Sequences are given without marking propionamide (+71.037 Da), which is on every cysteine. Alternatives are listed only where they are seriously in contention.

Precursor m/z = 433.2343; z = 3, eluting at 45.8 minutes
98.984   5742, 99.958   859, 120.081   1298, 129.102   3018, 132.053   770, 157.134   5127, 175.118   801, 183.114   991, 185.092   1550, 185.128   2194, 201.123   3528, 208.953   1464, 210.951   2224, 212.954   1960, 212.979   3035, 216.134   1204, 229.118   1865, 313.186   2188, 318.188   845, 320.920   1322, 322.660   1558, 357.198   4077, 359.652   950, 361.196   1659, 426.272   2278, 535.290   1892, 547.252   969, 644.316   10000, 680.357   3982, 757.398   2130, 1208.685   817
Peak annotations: 175.118 (y1 +R), 361.196 (y2 +W), 547.252 (y4 +GE), 644.316 (y5 +P), 322.660 (y5++), 757.398 (y6 +I), 535.290 (y9++ +PSK), 357.198 (y9+++), 229.118 (b2 +ID), 201.123 (a2), 313.186 (internal-PSK), 426.272 (internal-PSKI)
Peptide matches: {"IDPSKIPGEWR": "almost certain"}
Elemental formula: C59H92N16O17; Error: -1.2 ppm; Intensity explained: 46%; Measured neutral mass: 1296.681 Da; Residues the ladder does not order: I1-D2, P3-K5, G8-E9

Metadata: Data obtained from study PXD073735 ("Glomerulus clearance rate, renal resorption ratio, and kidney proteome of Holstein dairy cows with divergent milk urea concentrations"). Sample species: Bos taurus. The sample: strain: German Holstein; material: kidney cortex and medulla; medium: total mixed ration, 15% crude protein. Cleavage enzyme: trypsin. The peptides were measured on Q Exactive HF.